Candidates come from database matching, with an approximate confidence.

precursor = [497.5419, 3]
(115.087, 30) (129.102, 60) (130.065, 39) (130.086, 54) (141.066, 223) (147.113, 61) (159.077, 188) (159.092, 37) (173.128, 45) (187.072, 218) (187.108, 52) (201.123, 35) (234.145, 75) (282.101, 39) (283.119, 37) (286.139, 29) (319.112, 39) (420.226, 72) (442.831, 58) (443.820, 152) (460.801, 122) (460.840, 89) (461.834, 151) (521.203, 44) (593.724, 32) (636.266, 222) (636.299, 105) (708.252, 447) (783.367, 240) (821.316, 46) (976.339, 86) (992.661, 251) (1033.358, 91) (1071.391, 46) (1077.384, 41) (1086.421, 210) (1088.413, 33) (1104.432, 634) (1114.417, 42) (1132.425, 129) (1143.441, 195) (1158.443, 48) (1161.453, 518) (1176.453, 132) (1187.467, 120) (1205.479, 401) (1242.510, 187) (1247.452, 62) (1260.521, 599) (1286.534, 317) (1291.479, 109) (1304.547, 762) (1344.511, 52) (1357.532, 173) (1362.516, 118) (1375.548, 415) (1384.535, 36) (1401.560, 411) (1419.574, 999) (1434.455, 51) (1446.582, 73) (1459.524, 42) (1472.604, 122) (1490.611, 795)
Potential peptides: no reliable match

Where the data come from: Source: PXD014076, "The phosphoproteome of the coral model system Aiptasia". Species sampled: Exaiptasia diaphana. Urea lysis, FASP trypsin/Lys-C digestion, high pH reversed-phase fractionation, TiO2 phosphopeptide enrichment, nanoLC on C18 with Q Exactive HF (DDA) or Orbitrap Fusion Lumos (DIA). Experimental condition: material: whole anemones; extract: TiO2 phosphopeptide enrichment after high pH fractionation. Peptides were produced with trypsin as the protease. Peaks come from MaxQuant's processed lists, in which most multiply charged fragments are given as 1+.